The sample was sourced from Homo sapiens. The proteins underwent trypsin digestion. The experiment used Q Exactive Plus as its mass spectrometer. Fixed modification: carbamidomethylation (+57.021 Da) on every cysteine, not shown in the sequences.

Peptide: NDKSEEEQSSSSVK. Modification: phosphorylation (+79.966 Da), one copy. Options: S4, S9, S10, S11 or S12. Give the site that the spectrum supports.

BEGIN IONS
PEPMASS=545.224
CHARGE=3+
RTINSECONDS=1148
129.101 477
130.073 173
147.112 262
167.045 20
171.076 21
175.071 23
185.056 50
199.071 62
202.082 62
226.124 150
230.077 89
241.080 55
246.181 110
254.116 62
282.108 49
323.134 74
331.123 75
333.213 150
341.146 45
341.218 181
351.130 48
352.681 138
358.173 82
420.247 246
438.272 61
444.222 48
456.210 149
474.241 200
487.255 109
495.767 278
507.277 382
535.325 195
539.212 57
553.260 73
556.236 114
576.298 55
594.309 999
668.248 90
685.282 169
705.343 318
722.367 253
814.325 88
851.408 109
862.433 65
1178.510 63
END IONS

site: S4 | peptide: NDKS[Phospho]EEEQSSSSVK. There is a fit between y6 at 594.309, y7 at 722.367 and y8 at 851.408 and S4, and none between y6 at 594.309, y7 at 722.367 and y8 at 851.408 and S9. When tested against y5 at 507.277, y6 at 594.309 and y7 at 722.367, the placement at S4 holds and the placement at S10 does not. The ion evidence from y5 at 507.277, y6 at 594.309 and y7 at 722.367 matches a modified S4 and not a modification on S11.

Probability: 99%
Explained peaks: 129.101 y1-H2O | 147.112 y1 | 171.076 b3-NH3++ | 175.071 int SS | 202.082 a2 | 230.077 b2 | 246.181 y2 | 333.213 y3 | 341.146 b3-NH3 | 352.681 y7-H2O++ | 358.173 b3 | 420.247 y4 | 507.277 y5 | 556.236 b5-H3PO4 | 576.298 y6-H2O | 594.309 y6 | 685.282 b6-H3PO4 | 705.343 y7-NH3 | 722.367 y7 | 814.325 b7-H3PO4 | 851.408 y8 | 1178.510 y11-H3PO4